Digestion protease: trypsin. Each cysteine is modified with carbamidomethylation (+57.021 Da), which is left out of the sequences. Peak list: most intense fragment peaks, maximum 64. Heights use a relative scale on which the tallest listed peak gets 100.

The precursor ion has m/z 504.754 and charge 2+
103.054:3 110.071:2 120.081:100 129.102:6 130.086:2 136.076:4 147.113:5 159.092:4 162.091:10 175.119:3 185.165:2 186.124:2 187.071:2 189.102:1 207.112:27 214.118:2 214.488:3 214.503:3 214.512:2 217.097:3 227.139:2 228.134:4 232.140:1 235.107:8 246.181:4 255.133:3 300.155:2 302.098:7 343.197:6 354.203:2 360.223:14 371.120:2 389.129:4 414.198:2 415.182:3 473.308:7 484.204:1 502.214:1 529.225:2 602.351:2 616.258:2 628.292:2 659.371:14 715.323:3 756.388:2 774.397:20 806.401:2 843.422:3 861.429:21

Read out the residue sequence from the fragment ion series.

A neutral mass of 1007.493 Da follows from the precursor at m/z 504.754 with charge 2+.

The y series is read from the C-terminus and starts from water plus a proton (19.018):
y1 147.113: +128.095 = K
y2 246.181: +99.068 = V
y3 360.223: +114.042 = N
y4 473.308: +113.085 = L/I
y5 602.351: +129.043 = E
y6 659.371: +57.020 = G
y7 774.397: +115.026 = D
y8 861.429: +87.032 = S
Step from the final y ion to the whole peptide (MH+): 147.07 = F

FSDGEINVK, calculated mass 1007.492 Da, is the peptide that was matched. The steps do not tell L from I, so the letters chosen there are not shown by the ladders.

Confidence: firm, 99%
Assignments:
F immonium	120.08
a2	207.11
y8	861.43
y7	774.40
y3	360.22
y6	659.37
b2	235.11
internal DGE	302.10
y4	473.31
y1-H2O	129.10
y3-NH3	343.20
y1	147.11
y2	246.18
internal IN	228.13
internal SDGE	389.13
y8-H2O	843.42
b2-H2O	217.10
internal DGEI	415.18
y1-NH3	130.09
internal NV-CO	186.12
internal GE	187.07
internal GEI	300.16
internal GEIN	414.20
y7-H2O	756.39
y5	602.35
internal NV	214.12